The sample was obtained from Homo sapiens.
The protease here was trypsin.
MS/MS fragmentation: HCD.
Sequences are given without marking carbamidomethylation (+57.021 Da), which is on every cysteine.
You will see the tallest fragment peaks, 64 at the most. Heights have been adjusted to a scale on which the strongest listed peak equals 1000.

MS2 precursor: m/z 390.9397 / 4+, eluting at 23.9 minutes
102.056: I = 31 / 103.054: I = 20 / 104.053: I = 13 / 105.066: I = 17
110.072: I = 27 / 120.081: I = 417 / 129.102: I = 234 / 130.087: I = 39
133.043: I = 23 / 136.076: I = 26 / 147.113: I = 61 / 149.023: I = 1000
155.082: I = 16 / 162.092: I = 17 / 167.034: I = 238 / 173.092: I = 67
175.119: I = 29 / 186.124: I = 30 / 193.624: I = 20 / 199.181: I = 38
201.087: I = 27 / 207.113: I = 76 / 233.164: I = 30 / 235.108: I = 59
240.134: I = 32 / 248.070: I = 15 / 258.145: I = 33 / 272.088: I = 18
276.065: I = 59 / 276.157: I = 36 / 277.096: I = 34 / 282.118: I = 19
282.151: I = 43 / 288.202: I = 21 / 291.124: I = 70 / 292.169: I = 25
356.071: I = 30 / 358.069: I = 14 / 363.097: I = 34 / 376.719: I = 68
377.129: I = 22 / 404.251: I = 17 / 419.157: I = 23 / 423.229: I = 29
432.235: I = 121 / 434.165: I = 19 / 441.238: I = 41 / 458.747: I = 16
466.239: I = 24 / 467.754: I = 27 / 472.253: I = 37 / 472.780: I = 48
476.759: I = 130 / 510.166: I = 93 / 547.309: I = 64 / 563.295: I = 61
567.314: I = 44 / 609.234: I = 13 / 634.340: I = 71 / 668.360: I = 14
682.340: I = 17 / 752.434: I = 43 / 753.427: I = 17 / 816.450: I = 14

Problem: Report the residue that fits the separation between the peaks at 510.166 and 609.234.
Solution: Gap 99.068: valine (V), residue mass 99.068.

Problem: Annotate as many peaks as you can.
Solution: y1 +K (147.113), y2 +E (276.157), y3 +K (404.251), y4 +Y (567.314), y6 +GK (752.434), y6++ (376.719), y7++ +E (441.238), y8++ +A (476.759), b2 +FS (235.108), b4 +CD (510.166), b5 +V (609.234), y1-H2O (129.102), y1-NH3 (130.087), y2-H2O (258.145), y3-H2O++ (193.624), y7-H2O++ (432.235), y8-H2O++ (467.754), b3-H2O (377.129), a2 (207.113), internal SCD (363.097), imm(E) (102.056), imm(F) (120.081), imm(C(cam)) (133.043), imm(Y) (136.076)

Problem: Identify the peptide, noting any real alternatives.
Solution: FSCDVAEGKYKEK
Estimated probability: 99%
Next best: none